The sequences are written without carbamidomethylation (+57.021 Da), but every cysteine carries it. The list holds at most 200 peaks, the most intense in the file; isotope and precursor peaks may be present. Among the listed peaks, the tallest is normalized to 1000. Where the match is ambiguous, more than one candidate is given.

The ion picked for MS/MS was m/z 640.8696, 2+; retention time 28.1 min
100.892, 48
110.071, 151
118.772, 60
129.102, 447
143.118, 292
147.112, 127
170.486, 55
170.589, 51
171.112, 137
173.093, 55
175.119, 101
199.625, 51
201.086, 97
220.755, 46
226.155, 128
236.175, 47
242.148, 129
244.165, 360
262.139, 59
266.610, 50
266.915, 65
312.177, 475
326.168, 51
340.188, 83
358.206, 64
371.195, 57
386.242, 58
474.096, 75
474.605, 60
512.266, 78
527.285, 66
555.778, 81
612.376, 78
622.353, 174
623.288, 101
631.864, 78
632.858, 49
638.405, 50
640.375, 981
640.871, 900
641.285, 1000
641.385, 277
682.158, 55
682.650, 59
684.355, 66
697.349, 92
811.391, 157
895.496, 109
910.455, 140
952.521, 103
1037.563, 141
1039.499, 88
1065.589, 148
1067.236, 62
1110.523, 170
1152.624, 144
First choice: KSLGPAQQINPK (confident)
PTMs: none | Elemental formula: C56H97N17O17 | Precursor error: -0.1 ppm | Intensity explained: 31% | Bonds covered: 7 of 11 | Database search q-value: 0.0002 | Species: Marchantia polymorpha
Interpreted peaks: 129.102 y1-H2O, 147.112 y1, 226.155 y2-H2O, 244.165 y2, 358.206 y3, 386.242 b4, 631.864 precursor-H2O++, 640.871 precursor++, 895.496 y8, 952.521 y9, 1037.563 b10, 1065.589 y10, 1152.624 y11

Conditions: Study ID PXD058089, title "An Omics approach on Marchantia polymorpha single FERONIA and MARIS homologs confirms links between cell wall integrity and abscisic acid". Sample origin: Marchantia polymorpha. Experimental condition: run type: fraction series; material: thallus with rhizoids; pooled conditions: Tak-1, Tak-2, Mpfer-1, Mpmri-1; extract: strong cation exchange fractionation; fraction: SCX fraction 8. The protease here was trypsin. Fragmentation by HCD; spectra measured on Q Exactive Plus.